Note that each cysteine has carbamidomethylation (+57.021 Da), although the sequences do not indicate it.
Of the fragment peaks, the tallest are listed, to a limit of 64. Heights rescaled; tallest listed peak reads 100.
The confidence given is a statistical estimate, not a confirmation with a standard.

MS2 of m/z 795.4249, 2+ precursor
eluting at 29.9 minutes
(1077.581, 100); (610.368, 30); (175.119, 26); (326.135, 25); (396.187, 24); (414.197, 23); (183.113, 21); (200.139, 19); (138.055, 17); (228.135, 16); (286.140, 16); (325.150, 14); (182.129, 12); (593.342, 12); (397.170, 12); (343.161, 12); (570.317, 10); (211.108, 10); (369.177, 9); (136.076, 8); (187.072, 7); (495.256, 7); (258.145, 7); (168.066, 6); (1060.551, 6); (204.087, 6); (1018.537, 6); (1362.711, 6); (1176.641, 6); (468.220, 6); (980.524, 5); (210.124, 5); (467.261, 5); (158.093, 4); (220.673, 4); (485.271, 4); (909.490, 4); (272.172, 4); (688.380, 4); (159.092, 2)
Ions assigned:
175.119,y1
610.368,y5
909.490,y8
980.524,y9
1077.581,y10
1176.641,y11
1362.711,y13
228.135,b2
343.161,b3
414.197,b4
158.093,y1-NH3
593.342,y5-NH3
1060.551,y10-NH3
210.124,b2-H2O
211.108,b2-NH3
325.150,b3-H2O
326.135,b3-NH3
396.187,b4-H2O
397.170,b4-NH3
495.256,b5-H2O
200.139,a2
187.072,int DA
286.140,int VDA
468.220,int PANGQ
Assignment: QVDAVPANGQPPIQR, probability 0.99
Modified residues: none
Molecular formula: C68H112N22O22
Share of listed intensity explained: 76%
Backbone bonds with an ion: 8 of 14
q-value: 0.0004
From protein: Fibronectin (FN1, Q28377)
Location: 1936-1950
Species: Equus caballus
Observed mass: 1588.835 Da
Stretches of unproven order: Q1-V2, N8-Q10, P11-Q14

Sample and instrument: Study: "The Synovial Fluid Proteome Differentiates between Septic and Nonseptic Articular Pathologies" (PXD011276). Sampled organism(s): Equus caballus. Sample details: material: synovial fluid; health: osteoarthritis; extract: ProteoMiner low-abundance protein enrichment, on-bead tryptic digest. Proteins were proteolysed with trypsin. Data acquired on Q Exactive.